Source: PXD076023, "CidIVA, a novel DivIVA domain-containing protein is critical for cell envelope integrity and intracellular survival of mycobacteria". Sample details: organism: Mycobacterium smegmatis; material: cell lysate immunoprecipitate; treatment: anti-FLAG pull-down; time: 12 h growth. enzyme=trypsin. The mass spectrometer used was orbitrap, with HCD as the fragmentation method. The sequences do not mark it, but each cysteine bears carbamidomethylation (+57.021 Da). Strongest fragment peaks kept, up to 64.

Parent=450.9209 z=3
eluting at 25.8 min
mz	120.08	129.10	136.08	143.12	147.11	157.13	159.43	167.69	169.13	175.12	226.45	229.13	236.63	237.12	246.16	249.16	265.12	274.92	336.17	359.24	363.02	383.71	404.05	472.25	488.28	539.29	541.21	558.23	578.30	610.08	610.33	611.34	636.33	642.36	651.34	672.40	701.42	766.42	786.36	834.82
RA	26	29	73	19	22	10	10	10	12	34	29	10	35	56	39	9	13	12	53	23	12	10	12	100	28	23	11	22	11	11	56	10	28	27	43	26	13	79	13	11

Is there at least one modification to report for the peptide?
No.

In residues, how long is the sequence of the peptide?
13 residues long.

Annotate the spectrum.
{"y4": 472.25, "b8": 766.42, "b6": 610.33, "y2": 246.16, "y4++": 236.63, "y1": 175.12, "y6": 642.36, "b5": 539.29, "b8++": 383.71, "y2-NH3": 229.13}

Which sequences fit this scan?
- LRPGDAVGLPEAR (almost certain)

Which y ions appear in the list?
y1, y2, y4 and y6.

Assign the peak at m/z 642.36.
The peak at m/z 642.36 belongs to y6, i.e. the last 6 residues (GLPEAR), charge 1+.

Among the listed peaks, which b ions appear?
b5, b6 and b8.

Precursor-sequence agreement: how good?
Theoretical m/z = 450.9211, thus error = -0.5 ppm.